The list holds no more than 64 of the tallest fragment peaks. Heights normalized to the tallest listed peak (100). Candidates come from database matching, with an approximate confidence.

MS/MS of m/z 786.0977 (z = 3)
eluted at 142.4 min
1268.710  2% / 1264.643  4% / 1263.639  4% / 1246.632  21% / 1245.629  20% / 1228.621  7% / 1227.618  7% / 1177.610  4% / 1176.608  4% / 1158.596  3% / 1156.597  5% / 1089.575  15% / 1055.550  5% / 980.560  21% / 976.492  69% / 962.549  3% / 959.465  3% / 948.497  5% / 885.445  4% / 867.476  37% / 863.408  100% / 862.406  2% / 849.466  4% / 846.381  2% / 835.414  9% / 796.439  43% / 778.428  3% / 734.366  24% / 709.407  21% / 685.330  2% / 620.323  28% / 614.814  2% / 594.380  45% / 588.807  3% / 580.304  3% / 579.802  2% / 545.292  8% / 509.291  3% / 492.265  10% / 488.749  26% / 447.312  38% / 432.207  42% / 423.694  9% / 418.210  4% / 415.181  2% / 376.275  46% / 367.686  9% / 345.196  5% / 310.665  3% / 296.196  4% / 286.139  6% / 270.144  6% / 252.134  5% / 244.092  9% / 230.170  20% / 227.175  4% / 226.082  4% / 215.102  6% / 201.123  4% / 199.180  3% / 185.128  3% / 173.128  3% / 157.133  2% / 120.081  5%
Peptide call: (+229.16)-DFQNELLSSILASDFAK(+229.16)
Est. probability: 0.99
Modified residues: a TMT 6/10/11-plex tag on the N-terminus and a TMT 6/10/11-plex tag on K17
Calculated monoisotopic mass: 2355.2728 Da
Intensity explained: 79%
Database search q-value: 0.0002
Protein match: Putative tRNA pseudouridine synthase Pus10 (Pus10, Q9VPK7)
Position in protein: 81-97
Taxon: Drosophila melanogaster
Observed mass: 2355.271 Da
Order not shown by the fragments: none
Identified fragments: imm(F) at 120.081, internal LA-CO at 157.133, internal LS-CO at 173.128, internal LA at 185.128, internal LL-CO at 199.180, internal LS at 201.123, internal NE-H2O at 226.082, internal LL at 227.175, cleaved tag at 230.170, internal NE at 244.092, b1 at 345.196, y1 at 376.275, y2 at 447.312, b2 at 492.265, y3 at 594.380, b3 at 620.323, y4 at 709.407, b4 at 734.366, y5-H2O at 778.428, y5 at 796.439, a5 at 835.414, b5-NH3 at 846.381, y6-H2O at 849.466, b5 at 863.408, y6 at 867.476, a6 at 948.497, b6-NH3 at 959.465, y7-H2O at 962.549, b6 at 976.492, y7 at 980.560, b7 at 1089.575, b8-H2O at 1158.596, b8 at 1176.608, b8 isotope at 1177.610, b9-H2O at 1245.629, b9-H2O isotope at 1246.632, b9 at 1263.639, b9 isotope at 1264.643

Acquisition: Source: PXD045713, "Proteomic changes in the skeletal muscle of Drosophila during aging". Taxonomy: Drosophila melanogaster. The sample: run type: fraction series; strain: w1118; material: thorax (skeletal muscle), male; mixed conditions: age 1 week and 8 weeks; fraction: 1. Proteins were proteolysed with trypsin. These are HCD spectra acquired on Orbitrap Fusion.